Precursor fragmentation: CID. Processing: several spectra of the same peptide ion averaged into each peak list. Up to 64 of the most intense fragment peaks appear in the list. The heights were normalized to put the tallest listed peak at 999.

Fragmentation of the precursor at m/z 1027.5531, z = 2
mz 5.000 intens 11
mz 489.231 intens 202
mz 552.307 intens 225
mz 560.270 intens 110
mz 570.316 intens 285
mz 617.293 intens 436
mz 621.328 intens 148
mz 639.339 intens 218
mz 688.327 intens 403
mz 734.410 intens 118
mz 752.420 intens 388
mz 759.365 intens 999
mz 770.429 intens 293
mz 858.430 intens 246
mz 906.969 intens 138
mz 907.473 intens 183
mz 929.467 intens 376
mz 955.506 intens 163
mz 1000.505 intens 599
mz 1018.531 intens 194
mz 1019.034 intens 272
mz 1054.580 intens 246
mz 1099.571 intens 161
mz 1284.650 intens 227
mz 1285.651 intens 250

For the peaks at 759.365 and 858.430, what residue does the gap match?
The spacing comes out at 99.065. That corresponds to valine (V), residue mass 99.068.

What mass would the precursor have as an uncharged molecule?
Neutral mass = 2 × (m/z − 1.00728) = 2053.092 Da.

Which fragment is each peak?
489.231: y5 | 560.270: y6 +A | 617.293: y7 +G | 688.327: y8 +A | 759.365: y9 +A | 858.430: y10 +V | 929.467: y11 +A | 1000.505: y12 +A | 1099.571: y13 +V | 1284.650: y15 +GQ | 906.969: y21²⁺ | 570.316: b6 | 770.429: b8 +SI | 955.506: b10 +GQ | 1054.580: b11 +V | 552.307: b6-H2O | 639.339: b7-H2O | 752.420: b8-H2O | 1018.531: prec-H2O²⁺ | 1019.034: prec-NH3²⁺ | 907.473: y21²⁺ isotope | 1285.651: y15 isotope

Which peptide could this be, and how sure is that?
* IQGASLSIGQVAAVAAGAGGEAR: 99%

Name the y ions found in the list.
y5, y6, y7, y8, y9, y10, y11, y12, y13, y15 and y21.

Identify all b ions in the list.
b6, b8, b10 and b11.